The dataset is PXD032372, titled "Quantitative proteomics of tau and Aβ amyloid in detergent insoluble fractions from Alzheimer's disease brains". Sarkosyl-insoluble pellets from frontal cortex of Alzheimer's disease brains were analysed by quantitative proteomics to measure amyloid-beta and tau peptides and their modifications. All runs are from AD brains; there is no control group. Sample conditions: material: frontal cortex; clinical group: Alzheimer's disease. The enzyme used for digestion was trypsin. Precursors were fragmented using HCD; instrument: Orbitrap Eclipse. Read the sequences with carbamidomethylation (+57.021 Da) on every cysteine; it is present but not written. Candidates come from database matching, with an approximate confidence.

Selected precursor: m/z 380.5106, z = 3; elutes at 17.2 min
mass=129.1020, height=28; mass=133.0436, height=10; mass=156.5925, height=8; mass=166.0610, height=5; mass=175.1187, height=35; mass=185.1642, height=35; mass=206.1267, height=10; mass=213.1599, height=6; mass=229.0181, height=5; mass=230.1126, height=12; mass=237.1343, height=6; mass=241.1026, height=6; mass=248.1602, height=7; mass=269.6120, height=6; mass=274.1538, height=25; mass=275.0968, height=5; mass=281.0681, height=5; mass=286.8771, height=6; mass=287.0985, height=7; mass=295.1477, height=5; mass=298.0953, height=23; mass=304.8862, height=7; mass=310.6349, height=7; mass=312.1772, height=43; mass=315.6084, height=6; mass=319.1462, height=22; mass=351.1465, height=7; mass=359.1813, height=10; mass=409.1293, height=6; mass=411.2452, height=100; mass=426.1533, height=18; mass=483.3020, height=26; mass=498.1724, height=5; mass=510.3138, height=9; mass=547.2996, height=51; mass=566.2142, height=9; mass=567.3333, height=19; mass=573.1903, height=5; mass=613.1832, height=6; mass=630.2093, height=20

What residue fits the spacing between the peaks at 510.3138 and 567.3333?
The two peaks differ by 57.0195; this matches glycine (G), residue mass 57.0215.

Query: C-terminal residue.
R (arginine).

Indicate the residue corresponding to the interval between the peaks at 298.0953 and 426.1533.
That is a gap of 128.0580, so it matches glutamine (Q) (residue mass 128.0586).

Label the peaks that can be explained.
175.1187 y1 +R; 312.1772 y2 +H; 156.5925 y2^2; 411.2452 y3 +V; 206.1267 y3^2; 510.3138 y4 +V; 567.3333 y5 +G; 298.0953 b2 +CH; 426.1533 b3 +Q; 573.1903 b4 +M[+15.9949]; 287.0985 b4^2; 630.2093 b5 +G; 315.6084 b5^2; 295.1477 y2-NH3; 409.1293 b3-NH3; 566.2142 b5-CH4SO; 613.1832 b5-NH3; 133.0436 a1; 237.1343 int VH

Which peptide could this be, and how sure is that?
CHQM[+15.9949]GVVHR (very high)

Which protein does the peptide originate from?
Calcium/calmodulin-dependent protein kinase type II subunit beta (CAMK2B, Q13554), residues 127 to 135 (shared; other genes: 1).

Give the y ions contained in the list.
y1, y2, y3, y4 and y5.

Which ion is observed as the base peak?
The signal at m/z 411.2452 corresponds to y3, namely the last 3 residues (VHR), charge 1+.

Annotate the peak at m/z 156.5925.
The m/z 156.5925 peak is y2^2, meaning the last 2 residues (HR), charge 2+.